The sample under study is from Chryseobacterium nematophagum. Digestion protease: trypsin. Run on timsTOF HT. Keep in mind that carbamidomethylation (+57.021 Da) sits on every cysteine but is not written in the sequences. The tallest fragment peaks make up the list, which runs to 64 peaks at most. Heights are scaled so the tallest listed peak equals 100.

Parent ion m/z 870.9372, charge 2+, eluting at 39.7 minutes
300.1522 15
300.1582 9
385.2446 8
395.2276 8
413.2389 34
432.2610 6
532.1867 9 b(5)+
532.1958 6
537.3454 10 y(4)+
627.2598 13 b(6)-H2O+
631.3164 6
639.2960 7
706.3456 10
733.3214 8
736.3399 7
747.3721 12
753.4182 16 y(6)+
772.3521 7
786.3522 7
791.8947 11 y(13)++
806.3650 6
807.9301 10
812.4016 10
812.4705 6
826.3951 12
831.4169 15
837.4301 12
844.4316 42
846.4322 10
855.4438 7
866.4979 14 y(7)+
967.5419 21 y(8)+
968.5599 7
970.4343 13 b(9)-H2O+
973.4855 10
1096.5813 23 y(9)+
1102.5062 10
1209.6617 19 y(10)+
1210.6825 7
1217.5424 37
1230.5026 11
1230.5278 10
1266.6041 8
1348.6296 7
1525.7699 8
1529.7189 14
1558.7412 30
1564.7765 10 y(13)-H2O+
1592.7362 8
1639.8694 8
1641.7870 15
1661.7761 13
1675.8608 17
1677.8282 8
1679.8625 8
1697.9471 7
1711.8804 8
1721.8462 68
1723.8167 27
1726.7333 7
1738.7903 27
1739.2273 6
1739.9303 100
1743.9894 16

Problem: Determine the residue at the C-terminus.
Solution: K (lysine).

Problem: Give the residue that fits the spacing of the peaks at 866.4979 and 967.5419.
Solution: The peaks are 101.0440 apart, matching threonine (T) with residue mass 101.0477.

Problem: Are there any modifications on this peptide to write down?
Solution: Yes, as follows: deamidation on Q7.

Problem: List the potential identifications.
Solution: GTEEDIQ[+0.9840]TLTDKYVK (high)

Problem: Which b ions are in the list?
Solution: b5.

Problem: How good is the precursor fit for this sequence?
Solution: The mass error is +7.6 ppm, as the calculated m/z is 870.9305.